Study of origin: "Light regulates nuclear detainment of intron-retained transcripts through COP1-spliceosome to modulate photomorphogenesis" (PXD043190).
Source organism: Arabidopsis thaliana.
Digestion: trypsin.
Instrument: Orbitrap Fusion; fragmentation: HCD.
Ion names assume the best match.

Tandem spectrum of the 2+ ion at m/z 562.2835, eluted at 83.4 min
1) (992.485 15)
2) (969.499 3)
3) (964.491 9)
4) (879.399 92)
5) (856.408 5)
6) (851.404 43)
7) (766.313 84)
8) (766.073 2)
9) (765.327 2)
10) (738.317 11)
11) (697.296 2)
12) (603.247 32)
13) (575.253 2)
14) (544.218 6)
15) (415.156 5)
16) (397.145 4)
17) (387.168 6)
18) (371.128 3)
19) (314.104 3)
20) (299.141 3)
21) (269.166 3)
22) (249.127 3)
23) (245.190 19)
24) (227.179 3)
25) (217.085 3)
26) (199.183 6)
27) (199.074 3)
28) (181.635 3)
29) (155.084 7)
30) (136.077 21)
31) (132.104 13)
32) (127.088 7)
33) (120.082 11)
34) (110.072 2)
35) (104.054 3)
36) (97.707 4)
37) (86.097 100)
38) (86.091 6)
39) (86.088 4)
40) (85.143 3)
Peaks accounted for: y1 +L 132.10 | y2 +L 245.19 | b3 +RDD 387.17 | b5 +SE 603.25 | b6 +Y 766.31 | b7 +L 879.40 | b8 +L 992.49 | y2-H2O 227.18 | a5 575.25 | a6 738.32 | a7 851.40 | a8 964.49 | int SE-H2O 199.07 | int SE 217.09 | L/I immonium 86.10 | Y immonium 136.08
Proposed peptide: RDDSEYLLL
Confidence: very high
Mods: none
Molecular formula: C49H78N12O18
Theoretical neutral mass: 1122.5557 Da
Precursor mass error: -2.9 ppm
Intensity explained: 82%
Cleavages seen: 5 of 8
Measured neutral mass: 1122.552 Da